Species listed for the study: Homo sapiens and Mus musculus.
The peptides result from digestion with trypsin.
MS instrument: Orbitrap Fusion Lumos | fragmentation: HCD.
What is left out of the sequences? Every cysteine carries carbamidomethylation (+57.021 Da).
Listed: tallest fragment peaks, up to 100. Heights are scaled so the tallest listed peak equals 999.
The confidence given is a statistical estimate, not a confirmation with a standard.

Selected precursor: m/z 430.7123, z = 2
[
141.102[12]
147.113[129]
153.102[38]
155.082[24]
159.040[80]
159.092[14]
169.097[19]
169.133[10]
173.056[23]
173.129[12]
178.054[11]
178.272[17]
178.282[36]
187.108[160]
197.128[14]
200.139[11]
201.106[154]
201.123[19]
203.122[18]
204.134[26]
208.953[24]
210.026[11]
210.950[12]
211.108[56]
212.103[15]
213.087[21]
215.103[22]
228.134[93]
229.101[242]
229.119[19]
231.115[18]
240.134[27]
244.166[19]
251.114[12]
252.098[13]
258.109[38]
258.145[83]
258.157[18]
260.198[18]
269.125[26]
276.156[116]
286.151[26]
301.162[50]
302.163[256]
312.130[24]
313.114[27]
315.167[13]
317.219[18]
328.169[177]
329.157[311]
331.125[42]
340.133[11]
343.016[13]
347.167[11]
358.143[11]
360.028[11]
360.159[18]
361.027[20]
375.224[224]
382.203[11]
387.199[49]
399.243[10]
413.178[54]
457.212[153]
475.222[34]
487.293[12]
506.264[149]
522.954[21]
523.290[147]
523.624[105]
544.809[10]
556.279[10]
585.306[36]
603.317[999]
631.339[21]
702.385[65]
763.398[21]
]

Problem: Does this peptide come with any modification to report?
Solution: Yes, specifically carbamylation on the N-terminus.

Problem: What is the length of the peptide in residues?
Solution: The peptide has 7 residues.

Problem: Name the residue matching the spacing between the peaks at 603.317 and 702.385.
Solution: The gap equals 99.068 and corresponds to valine (V), which has a residue mass of 99.068.

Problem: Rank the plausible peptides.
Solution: [Carbamyl]-DVPMVEK, good, 90%

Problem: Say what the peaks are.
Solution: y1 147.11, b1 159.04, internal VP-28 169.13, internal VP 197.13, internal PM-28 201.11, internal VE-28 201.12, internal MV-28 203.12, internal VE-18 211.11, internal PM 229.10, internal VE 229.12, internal MV 231.12, b2 258.11, y2-18 258.15, y2 276.16, y5^2+ 302.16, internal VPM 328.17, internal MVE 360.16, y3 375.22, internal PMVE 457.21, y4 506.26, y5-18 585.31, y5 603.32, y6 702.39

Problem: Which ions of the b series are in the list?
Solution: b1 and b2.

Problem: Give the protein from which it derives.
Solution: AP-3 complex subunit delta-1 (AP3D1, O14617, Homo sapiens), residues 833 to 839.